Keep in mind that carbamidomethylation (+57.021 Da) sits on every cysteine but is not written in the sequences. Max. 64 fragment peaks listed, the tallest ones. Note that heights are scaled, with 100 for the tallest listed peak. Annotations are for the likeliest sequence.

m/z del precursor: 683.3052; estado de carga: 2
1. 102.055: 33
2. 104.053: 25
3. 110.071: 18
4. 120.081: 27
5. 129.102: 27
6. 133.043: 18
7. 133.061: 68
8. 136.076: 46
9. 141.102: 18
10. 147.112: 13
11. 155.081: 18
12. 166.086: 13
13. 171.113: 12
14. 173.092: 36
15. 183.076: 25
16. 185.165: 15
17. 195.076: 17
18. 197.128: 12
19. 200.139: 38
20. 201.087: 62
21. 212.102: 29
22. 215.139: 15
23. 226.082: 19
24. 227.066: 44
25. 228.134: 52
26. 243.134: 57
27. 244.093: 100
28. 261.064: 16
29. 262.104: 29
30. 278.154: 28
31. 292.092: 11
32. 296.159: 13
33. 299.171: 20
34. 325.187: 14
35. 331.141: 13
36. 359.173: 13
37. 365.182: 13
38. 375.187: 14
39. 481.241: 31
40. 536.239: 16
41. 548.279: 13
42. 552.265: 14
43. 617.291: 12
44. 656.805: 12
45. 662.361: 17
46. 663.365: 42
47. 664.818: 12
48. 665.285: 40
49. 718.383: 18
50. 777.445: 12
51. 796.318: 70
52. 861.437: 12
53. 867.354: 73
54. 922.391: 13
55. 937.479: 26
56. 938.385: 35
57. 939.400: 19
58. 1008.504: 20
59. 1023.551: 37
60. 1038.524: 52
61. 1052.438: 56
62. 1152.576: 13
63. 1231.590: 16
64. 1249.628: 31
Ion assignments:
m/z 147.11: y1
m/z 278.15: y2
m/z 536.24: y4
m/z 665.29: y5
m/z 796.32: y6
m/z 867.35: y7
m/z 938.39: y8
m/z 1052.44: y9
m/z 201.09: b2
m/z 129.10: y1-H2O
m/z 183.08: b2-H2O
m/z 296.16: b3-H2O
m/z 481.24: b5-H2O
m/z 102.06: a1
m/z 173.09: a2
m/z 299.17: internal-ALN
m/z 104.05: imm M
Ranking:
#1 EALNAAMEEEMK - 99%
Molecular formula: C55H92N14O22S2; Monoisotopic mass: 1364.5952 Da; Explained intensity: 34%; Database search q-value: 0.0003; From protein: Pyruvate dehydrogenase E1 component subunit beta (NEMVEDRAFT_v1g236978, A7S6S9); Organism: Nematostella vectensis; Precursor neutral mass: 1364.596 Da

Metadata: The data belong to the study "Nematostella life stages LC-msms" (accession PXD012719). Taxonomy: Nematostella vectensis. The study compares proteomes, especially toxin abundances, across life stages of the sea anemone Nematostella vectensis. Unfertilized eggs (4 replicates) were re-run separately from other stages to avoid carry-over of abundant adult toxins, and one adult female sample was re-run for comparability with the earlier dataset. Digestion of the proteins employed trypsin. Mass spectrometer used: Q Exactive. The software merged each recognised isotope cluster into one peak at charge 1.